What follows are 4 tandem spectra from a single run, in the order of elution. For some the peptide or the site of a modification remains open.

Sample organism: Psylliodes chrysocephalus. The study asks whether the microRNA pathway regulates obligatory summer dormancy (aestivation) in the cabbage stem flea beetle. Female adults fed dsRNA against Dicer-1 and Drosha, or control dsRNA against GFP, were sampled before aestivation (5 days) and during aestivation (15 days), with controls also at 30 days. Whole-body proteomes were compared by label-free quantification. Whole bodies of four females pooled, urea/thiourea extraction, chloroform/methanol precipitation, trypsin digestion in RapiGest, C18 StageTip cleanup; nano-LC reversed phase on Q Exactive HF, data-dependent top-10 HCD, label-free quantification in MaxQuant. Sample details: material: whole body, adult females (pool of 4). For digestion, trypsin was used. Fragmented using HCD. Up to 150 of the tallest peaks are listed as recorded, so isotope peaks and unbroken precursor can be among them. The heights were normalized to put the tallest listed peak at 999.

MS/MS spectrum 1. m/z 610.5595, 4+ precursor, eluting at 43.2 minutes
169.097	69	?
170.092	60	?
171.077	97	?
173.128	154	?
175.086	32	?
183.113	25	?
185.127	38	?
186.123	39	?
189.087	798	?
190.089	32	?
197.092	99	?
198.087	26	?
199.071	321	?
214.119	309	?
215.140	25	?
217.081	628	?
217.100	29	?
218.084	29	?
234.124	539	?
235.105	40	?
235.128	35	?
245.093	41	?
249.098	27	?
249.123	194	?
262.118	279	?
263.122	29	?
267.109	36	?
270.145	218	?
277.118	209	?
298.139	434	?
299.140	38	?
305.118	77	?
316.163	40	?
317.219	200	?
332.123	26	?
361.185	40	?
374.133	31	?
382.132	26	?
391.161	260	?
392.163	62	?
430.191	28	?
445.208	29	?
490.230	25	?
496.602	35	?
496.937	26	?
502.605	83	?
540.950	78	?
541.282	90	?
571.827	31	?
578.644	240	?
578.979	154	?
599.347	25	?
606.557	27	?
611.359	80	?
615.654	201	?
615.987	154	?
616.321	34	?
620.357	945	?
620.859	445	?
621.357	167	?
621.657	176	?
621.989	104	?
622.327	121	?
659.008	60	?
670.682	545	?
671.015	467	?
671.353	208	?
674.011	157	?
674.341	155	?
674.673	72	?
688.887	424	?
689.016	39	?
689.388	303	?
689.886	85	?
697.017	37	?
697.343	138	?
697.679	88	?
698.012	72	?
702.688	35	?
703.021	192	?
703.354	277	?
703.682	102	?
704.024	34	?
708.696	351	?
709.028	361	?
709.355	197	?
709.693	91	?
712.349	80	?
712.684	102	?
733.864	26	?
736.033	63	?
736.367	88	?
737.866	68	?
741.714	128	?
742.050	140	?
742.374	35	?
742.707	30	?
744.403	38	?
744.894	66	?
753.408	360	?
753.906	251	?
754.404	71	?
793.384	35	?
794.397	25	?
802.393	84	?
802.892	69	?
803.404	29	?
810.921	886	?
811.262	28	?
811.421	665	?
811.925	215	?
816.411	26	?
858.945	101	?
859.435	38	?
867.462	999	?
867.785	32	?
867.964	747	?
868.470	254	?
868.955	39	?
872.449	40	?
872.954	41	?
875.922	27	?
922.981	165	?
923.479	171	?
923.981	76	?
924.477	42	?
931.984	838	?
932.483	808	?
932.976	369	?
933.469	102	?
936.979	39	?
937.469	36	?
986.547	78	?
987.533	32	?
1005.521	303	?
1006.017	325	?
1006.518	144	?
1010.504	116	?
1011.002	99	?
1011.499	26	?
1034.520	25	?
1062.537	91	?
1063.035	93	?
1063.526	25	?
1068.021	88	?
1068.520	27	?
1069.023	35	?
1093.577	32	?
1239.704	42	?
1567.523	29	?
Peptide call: unassigned
Precursor neutral mass: 2438.209 Da

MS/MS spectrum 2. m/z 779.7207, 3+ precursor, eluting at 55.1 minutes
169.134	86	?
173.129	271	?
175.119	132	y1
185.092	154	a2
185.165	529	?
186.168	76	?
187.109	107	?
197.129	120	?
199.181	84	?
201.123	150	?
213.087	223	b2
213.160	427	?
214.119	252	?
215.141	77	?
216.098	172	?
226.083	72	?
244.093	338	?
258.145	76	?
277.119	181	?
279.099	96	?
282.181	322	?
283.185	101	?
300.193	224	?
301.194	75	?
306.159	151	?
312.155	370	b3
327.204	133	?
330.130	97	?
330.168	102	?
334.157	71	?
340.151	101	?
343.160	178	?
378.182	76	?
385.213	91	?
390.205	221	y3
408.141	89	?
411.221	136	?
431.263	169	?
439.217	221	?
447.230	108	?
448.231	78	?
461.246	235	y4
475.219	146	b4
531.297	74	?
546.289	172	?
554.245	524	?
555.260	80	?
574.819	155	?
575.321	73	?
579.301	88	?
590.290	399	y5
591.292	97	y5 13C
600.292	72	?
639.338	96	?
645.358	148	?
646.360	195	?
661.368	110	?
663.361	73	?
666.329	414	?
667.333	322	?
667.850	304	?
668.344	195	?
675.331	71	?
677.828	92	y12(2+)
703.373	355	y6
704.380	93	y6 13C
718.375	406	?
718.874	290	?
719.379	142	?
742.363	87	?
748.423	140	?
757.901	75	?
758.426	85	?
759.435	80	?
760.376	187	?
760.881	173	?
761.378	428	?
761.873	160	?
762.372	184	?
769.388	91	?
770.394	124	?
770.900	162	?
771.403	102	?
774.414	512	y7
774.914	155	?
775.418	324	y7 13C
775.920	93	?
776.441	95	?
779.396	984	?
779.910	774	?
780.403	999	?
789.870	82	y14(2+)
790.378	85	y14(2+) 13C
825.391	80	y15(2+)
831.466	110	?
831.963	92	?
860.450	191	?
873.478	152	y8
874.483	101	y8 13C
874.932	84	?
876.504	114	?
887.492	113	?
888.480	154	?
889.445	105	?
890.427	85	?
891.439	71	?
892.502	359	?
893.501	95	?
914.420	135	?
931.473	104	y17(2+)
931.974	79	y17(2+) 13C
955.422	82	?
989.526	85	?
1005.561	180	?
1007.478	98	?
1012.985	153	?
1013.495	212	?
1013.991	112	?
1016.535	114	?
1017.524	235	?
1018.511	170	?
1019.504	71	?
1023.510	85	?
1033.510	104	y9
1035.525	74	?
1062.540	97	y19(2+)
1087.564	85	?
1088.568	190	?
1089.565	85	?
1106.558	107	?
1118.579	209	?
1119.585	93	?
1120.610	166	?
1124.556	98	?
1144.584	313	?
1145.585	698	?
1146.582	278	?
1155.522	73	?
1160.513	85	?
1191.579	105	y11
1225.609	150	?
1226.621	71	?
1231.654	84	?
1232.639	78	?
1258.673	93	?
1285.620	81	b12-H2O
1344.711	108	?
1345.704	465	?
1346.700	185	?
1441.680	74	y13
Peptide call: DPVYIVAHSYGTC(+57.02)VALEATNR at M+1
Probability: 0.99
Protein's organism: Psylliodes chrysocephalus
Precursor neutral mass: 2336.140 Da (M+1 peak)

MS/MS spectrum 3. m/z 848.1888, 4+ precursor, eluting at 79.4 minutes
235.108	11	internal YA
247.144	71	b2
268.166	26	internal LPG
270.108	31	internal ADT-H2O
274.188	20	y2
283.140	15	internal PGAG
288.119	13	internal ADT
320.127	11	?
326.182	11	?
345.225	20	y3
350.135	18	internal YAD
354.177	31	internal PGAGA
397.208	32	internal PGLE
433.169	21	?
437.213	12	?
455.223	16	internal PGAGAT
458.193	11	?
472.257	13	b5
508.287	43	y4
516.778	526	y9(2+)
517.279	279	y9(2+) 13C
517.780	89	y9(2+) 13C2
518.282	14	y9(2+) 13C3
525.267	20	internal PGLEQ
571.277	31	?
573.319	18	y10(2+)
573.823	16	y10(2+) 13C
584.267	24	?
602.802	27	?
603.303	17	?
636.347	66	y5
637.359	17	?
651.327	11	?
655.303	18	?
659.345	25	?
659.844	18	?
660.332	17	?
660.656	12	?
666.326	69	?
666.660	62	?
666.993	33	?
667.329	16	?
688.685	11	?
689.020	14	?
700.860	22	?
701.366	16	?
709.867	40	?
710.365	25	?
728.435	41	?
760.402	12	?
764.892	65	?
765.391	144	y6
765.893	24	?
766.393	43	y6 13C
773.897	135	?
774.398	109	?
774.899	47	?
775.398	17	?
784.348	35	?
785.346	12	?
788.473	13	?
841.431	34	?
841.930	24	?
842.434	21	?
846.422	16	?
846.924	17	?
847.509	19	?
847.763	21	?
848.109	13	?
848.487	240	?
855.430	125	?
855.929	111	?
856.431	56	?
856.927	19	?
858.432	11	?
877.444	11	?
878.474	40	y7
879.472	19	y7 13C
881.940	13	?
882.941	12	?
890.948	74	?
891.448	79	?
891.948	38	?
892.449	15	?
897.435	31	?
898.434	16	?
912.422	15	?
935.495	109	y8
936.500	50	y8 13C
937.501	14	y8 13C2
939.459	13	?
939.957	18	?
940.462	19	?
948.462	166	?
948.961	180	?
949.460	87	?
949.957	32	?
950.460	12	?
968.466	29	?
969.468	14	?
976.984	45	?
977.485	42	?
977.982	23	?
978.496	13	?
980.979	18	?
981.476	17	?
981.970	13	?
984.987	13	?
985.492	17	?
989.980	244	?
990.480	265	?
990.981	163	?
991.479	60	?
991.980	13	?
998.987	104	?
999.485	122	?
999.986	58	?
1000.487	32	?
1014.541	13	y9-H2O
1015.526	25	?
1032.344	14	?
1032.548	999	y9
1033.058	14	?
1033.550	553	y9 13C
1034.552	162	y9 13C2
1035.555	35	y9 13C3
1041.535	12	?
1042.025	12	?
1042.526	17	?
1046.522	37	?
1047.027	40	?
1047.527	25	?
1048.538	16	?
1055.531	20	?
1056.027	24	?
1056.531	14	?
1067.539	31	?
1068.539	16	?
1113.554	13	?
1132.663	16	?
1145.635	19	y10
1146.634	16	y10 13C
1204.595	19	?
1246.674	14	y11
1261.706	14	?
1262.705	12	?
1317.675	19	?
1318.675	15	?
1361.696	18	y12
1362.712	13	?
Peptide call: FVPGAGATEAELAVHLTQYADTLPGLEQYAVR at M+2
Probability: 0.90
Protein's organism: Psylliodes chrysocephalus
Precursor neutral mass: 3388.726 Da (M+2 peak)

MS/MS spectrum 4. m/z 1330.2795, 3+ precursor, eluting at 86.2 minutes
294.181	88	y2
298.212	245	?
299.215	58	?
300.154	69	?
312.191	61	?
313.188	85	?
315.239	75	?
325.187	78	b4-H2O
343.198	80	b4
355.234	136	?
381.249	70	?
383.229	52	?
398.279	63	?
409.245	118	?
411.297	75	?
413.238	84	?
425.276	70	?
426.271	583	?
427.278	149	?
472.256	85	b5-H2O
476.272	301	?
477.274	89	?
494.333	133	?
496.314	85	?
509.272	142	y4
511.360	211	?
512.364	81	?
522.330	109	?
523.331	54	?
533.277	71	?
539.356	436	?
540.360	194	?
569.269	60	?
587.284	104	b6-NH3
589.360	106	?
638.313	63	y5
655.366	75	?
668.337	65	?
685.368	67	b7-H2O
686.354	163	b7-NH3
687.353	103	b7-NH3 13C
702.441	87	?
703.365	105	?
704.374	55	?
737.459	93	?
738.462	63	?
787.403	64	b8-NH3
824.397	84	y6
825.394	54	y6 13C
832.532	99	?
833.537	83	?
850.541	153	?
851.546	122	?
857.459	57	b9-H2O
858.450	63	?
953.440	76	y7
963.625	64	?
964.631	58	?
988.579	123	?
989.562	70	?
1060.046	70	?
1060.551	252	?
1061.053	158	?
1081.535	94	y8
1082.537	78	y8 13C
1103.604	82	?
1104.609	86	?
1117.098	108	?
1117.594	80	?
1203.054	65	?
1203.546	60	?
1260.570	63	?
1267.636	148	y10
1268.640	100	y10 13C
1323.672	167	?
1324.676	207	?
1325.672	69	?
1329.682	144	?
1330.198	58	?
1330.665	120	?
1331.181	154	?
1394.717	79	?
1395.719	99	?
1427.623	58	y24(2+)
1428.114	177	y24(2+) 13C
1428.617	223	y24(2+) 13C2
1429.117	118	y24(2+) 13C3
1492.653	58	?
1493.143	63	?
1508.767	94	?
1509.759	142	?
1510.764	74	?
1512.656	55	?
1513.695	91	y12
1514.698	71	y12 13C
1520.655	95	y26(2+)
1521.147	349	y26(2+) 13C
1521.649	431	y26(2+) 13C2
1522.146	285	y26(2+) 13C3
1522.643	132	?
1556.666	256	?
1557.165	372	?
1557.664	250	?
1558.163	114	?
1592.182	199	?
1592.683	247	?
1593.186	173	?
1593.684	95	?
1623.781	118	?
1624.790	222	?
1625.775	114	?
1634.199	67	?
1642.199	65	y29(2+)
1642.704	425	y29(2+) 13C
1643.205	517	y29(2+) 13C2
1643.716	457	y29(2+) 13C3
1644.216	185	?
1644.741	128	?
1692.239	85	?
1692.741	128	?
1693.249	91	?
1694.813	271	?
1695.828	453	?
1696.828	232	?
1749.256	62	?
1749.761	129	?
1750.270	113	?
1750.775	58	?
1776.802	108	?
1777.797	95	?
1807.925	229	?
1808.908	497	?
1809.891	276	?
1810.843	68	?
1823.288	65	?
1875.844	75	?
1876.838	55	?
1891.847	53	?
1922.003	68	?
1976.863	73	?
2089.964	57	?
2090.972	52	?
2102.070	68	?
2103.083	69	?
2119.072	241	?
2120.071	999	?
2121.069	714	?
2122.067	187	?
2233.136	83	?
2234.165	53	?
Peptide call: GLATFNVTAAGEGYDDLSDLTTMEMDSVKEWESQFK at M+3
Probability: 0.90
Protein's organism: Psylliodes chrysocephalus
Precursor neutral mass: 3987.817 Da (M+3 peak)